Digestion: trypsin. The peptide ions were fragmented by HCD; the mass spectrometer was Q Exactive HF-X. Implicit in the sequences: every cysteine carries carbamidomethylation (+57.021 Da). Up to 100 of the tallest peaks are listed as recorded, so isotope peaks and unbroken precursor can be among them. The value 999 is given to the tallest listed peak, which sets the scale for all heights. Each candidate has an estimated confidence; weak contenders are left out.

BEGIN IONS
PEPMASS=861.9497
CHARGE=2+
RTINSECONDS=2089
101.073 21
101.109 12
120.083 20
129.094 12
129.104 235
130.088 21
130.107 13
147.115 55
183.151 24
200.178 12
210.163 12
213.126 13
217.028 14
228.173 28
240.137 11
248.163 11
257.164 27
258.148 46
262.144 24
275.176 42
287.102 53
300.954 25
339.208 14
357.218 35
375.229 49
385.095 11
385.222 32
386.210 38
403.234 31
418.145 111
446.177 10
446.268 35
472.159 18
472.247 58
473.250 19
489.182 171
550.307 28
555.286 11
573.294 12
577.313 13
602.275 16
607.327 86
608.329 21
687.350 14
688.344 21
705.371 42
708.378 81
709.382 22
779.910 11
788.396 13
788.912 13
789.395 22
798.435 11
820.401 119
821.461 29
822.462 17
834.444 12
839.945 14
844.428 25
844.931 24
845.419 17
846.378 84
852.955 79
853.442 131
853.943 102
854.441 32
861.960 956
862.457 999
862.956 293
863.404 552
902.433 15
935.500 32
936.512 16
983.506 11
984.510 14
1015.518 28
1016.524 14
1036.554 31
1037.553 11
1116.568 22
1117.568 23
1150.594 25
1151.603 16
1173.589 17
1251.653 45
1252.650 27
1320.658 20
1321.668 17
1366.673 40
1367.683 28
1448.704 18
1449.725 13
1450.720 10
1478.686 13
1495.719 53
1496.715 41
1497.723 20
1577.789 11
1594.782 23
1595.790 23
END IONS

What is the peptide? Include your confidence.
KVEDTNTNLTGFQQK
Chance of being right: 99%

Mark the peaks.
mz,ion
101.073,Imm-Q
101.109,a1
120.083,Imm-F
129.104,y1-H2O
130.088,y1-NH3
130.107,y1-H2O M+1
147.115,y1
200.178,a2
210.163,b2-H2O
228.173,b2
257.164,y2-H2O
258.148,y2-NH3
275.176,y2
339.208,b3-H2O
357.218,b3
385.222,y3-H2O
386.210,y3-NH3
403.234,y3
472.247,b4
473.250,b4 M+1
550.307,y4
555.286,b5-H2O
573.294,b5
607.327,y5
608.329,y5 M+1
708.378,y6
709.382,y6 M+1
788.396,b7
789.395,y14-NH3^2
821.461,y7
822.462,y7 M+1
853.442,precursor-NH3^2
853.943,precursor-NH3^2 M+1
854.441,precursor-NH3^2 M+2
902.433,b8
935.500,y8
936.512,y8 M+1
1015.518,b9
1016.524,b9 M+1
1036.554,y9
1037.553,y9 M+1
1116.568,b10
1117.568,b10 M+1
1150.594,y10
1151.603,y10 M+1
1173.589,b11
1251.653,y11
1252.650,y11 M+1
1320.658,b12
1321.668,b12 M+1
1366.673,y12
1367.683,y12 M+1
1448.704,b13
1478.686,y13-NH3
1495.719,y13
1496.715,y13 M+1
1497.723,y13 M+2
1594.782,y14
1595.790,y14 M+1

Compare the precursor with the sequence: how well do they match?
The mass error is +15.3 ppm, as the calculated m/z is 861.9365.

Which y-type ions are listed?
y1, y2, y3, y4, y5, y6, y7, y8, y9, y10, y11, y12, y13 and y14.

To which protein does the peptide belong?
Peptidoglycan hydrolase (RAK27_04775, A0AAW9K3L9, Carnobacterium maltaromaticum), residues 416 to 430.

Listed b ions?
b2, b3, b4, b5, b7, b8, b9, b10, b11, b12 and b13.